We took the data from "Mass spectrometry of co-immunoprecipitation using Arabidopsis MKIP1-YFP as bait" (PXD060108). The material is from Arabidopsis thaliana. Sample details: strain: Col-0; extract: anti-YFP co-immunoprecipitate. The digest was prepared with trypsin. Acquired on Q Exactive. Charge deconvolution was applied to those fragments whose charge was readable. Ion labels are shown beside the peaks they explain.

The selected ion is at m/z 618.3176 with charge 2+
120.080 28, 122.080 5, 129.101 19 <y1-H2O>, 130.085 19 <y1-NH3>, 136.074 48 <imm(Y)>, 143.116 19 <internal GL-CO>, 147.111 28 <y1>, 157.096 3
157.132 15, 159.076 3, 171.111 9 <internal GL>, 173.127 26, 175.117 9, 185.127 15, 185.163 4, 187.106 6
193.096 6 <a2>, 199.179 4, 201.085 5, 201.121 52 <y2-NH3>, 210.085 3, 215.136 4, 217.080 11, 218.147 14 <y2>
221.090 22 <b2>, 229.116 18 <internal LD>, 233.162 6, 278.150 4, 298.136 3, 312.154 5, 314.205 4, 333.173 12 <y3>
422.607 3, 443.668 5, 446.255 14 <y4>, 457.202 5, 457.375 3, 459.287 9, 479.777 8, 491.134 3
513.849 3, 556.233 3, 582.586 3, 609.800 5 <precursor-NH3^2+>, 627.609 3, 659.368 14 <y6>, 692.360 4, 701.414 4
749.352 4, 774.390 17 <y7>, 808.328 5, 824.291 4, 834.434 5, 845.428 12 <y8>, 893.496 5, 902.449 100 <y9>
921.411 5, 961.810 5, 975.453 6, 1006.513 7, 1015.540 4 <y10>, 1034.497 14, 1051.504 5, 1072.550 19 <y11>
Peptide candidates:
- YGLGADNVLDAK (confidence 99%)
PTMs: none
Precursor mass error: +1.0 ppm
Matched intensity: 61%
Backbone bonds with an ion: 10 of 11
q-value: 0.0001
Measured neutral mass: 1234.621 Da
Order not fixed by the main ion series: N7-V8